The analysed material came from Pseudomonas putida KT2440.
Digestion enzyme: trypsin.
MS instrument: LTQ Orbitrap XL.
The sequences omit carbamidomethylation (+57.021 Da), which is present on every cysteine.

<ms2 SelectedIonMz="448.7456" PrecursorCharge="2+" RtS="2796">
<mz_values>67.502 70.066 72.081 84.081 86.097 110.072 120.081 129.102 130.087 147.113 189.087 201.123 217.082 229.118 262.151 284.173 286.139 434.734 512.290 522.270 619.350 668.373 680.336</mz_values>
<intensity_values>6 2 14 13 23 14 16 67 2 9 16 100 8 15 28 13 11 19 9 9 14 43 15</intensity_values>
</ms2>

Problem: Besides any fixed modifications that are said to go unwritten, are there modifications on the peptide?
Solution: The answer is no.

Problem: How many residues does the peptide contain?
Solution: Residue count: 8.

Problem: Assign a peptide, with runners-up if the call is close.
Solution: DLGVVEHK - 0.99

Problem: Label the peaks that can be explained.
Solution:
y(1) +K	147.113
y(2) +H	284.173
y(6)	668.373
b(2) +DL	229.118
b(3) +G	286.139
y(1)-H2O	129.102
y(1)-NH3	130.087
a(2)	201.123
Imm-V	72.081
Imm-K-NH3	84.081
Imm-L/I	86.097
Imm-H	110.072

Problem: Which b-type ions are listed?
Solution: b2 and b3.